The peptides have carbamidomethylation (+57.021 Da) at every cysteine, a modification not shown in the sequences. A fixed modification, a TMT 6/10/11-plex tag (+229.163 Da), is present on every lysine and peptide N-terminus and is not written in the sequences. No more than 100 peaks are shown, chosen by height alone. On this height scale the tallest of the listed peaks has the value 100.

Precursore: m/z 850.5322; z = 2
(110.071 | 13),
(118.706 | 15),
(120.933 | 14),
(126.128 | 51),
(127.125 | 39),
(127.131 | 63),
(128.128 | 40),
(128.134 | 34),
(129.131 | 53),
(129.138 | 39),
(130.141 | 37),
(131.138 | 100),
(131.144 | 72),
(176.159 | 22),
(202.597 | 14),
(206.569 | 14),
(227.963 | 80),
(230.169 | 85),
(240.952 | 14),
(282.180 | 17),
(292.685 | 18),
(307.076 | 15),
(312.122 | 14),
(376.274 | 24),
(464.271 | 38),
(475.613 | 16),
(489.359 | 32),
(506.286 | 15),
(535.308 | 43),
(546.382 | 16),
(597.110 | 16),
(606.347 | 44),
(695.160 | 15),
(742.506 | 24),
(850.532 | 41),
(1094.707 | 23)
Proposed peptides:
#1 YAAAPLAAPVVAK, probability 99%
Modified residues: only the fixed ones | Monoisotopic mass: 1699.0438 Da | Mass error: +3.5 ppm | Backbone bonds with an ion: 6 of 12 | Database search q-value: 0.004 | Measured neutral mass: 1699.050 Da | Residues whose order the peaks leave open: Y1-A2, P5-A8, P9-V10, V11-A12
Interpreted peaks:
ion	m/z
y1	376.274
y3	546.382
y5	742.506
y9	1094.707
b2	464.271
b3	535.308
b4	606.347
parent++	850.532
int. APL	282.180
cleaved tag	230.169
reporter ion	126.128
reporter ion	127.125
reporter ion	127.131
reporter ion	128.128
reporter ion	128.134
reporter ion	129.131
reporter ion	129.138
reporter ion	130.141
reporter ion	131.138
reporter ion	131.144

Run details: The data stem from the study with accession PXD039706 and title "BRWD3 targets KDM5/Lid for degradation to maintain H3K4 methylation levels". Taxon: Drosophila melanogaster. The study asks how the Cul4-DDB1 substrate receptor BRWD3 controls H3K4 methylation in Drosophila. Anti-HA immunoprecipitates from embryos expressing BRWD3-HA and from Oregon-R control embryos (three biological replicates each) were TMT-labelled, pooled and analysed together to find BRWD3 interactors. Sample conditions: material: embryos; time: 18-24 h after egg laying; extract: anti-HA immunoprecipitation; mixed conditions: BRWD3-HA IP and Oregon-R control IP, 3 replicates each. enzyme=trypsin. Setup: Orbitrap Fusion, HCD.